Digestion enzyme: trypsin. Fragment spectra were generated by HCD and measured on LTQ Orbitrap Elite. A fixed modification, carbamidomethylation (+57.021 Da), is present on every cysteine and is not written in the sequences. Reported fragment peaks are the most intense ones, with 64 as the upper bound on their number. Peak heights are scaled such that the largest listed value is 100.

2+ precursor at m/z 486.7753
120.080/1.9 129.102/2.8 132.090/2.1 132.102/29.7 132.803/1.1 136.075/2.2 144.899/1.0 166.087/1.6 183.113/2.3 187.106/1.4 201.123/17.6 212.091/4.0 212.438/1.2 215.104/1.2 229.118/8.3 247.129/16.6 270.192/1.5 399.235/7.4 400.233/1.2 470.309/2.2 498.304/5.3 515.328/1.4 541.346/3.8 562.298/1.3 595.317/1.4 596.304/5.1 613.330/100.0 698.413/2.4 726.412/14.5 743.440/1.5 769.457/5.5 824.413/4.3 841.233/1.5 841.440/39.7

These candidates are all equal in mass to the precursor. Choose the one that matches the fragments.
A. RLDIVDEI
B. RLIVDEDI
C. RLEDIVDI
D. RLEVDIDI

RLEVDIDI, candidate D. In terms of matched b and y ions, the counts are 4 for A, 5 for B, 6 for C and 8 for D.

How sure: 0.90
Fragment annotation:
ion	m/z
y1	132.102
VD-CO internal	187.106
VD internal	215.104
y2-H2O	229.118
y2	247.129
b2	270.192
b3	399.235
a4	470.309
b4	498.304
b5-H2O	595.317
b5-NH3	596.304
b5	613.330
b6	726.412
b7-NH3	824.413
b7	841.440